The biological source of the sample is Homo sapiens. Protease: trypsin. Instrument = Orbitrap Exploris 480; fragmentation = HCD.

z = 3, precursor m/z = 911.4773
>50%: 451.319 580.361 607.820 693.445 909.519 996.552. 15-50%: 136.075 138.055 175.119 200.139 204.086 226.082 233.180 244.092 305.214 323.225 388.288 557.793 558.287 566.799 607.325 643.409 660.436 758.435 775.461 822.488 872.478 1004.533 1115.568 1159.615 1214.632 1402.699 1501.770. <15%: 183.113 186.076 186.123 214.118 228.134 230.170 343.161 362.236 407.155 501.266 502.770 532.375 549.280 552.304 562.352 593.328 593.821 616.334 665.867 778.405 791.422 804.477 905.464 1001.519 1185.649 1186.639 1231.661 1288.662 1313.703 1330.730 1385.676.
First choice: QVK[TMTpro]DNENVVNEYSSELEK[TMTpro] (confidence 99%)
Modifications: a TMTpro tag on K3 and a TMTpro tag on K18 | Elemental formula: C105[13C]14H192N26[15N]4O42 | Theoretical neutral mass: 2731.4161 Da | Bond coverage: 14 of 17 | Taxon: Homo sapiens | Neutral mass: 2731.410 Da | Residues whose order the peaks leave open: Q1-V2, N5-N7
Peaks accounted for: {"451.319": "y1", "580.361": "y2", "693.445": "y3", "822.488": "y4", "909.519": "y5", "996.552": "y6", "1159.615": "y7", "1288.662": "y8", "1402.699": "y9", "1501.770": "y10", "228.134": "b2", "660.436": "b3", "775.461": "b4", "566.799": "b7^2", "1231.661": "b8", "616.334": "b8^2", "1330.730": "b9", "665.867": "b9^2", "562.352": "y2-H2O", "804.477": "y4-H2O", "1385.676": "y9-NH3", "643.409": "b3-NH3", "758.435": "b4-NH3", "872.478": "b5-NH3", "1001.519": "b6-NH3", "501.266": "b6-NH3^2", "1115.568": "b7-NH3", "557.793": "b7-H2O^2", "558.287": "b7-NH3^2", "1214.632": "b8-NH3", "607.325": "b8-H2O^2", "607.820": "b8-NH3^2", "1313.703": "b9-NH3", "778.405": "b11-H2O^2", "200.139": "a2", "186.123": "int(NV-CO)", "214.118": "int(NV)", "226.082": "int(NE-H2O)", "244.092": "int(NE)", "343.161": "int(ENV)", "407.155": "int(NEY)", "532.375": "int(VK[TMTpro])", "791.422": "int(K[TMTpro]DNE)", "136.075": "immonium Y", "305.214": "cleaved tag"}